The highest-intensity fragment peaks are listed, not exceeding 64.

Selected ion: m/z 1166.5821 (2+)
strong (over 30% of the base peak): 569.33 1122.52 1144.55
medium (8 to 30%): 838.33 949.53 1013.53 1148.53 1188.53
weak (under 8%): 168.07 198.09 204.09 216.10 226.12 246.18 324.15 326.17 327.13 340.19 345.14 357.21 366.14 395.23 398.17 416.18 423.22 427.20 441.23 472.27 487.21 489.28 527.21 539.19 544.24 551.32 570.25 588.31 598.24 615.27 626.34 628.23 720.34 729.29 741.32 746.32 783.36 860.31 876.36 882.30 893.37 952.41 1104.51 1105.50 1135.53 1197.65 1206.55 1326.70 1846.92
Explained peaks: 246.18 y2 +VK, 472.27 y4 +PE, 569.33 y5 +P, 1013.53 y9, 1197.65 y11 +AI, 1326.70 y12 +E, 216.10 b2 +[+57.0215]-GT, 345.14 b3 +E, 416.18 b4 +A, 487.21 b5 +A, 544.24 b6 +G, 615.27 b7 +A, 746.32 b8 +M, 893.37 b9 +F, 1206.55 b12 +LEA, 357.21 y3-H2O, 551.32 y5-H2O, 949.53 y9-CH4SO, 198.09 b2-H2O, 327.13 b3-H2O, 398.17 b4-H2O, 1188.53 b12-H2O, 324.15 int PPE, 326.17 int PEV, 395.23 int SIPP, 423.22 int PPEV
Candidate: [+57.0215]-GTEAAGAMFLEAIPM[+15.9949]SIPPEVK
ID confidence: 55%
Also possible: [+57.0215]-GTEAAGAMFLEAIP[+15.9949]MSIPPEVK (confidence 5%)
Precursor neutral mass: 2331.150 Da

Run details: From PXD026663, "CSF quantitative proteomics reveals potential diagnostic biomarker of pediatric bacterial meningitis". Sample from Homo sapiens. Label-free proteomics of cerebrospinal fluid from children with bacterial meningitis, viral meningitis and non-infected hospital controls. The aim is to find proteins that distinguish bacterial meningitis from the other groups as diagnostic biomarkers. Experimental condition: material: cerebrospinal fluid. The protease used was trypsin. The instrument used was Q Exactive. The peak lists were processed by MaxQuant, which moves fragments of known charge to their 1+ m/z.